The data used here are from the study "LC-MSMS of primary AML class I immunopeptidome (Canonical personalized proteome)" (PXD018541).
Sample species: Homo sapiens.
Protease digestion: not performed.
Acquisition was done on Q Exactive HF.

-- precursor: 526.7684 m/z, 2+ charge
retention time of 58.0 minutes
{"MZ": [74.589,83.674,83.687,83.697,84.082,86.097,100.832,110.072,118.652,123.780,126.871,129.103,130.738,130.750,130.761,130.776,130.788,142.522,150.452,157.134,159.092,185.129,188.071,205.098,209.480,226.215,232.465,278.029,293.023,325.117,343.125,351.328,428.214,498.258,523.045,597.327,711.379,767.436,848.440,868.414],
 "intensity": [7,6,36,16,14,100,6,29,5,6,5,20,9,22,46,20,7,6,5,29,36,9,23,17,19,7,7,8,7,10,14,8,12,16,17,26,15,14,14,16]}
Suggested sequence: (pyro)-QSSGLVRHW (99%)
Monoisotopic mass: 1051.5199 Da; Precursor mass error: +2.2 ppm; Taxon: Homo sapiens; Measured neutral mass: 1051.522 Da; Residues whose order the peaks leave open: Q1-S3
Ion assignments: 86.10 is immonium L/I | 110.07 is immonium H | 159.09 is immonium W | 205.10 is y1 | 325.12 is b4-H2O | 343.13 is b4 | 498.26 is y3 | 597.33 is y4 | 711.38 is b7 | 767.44 is y6 | 848.44 is b8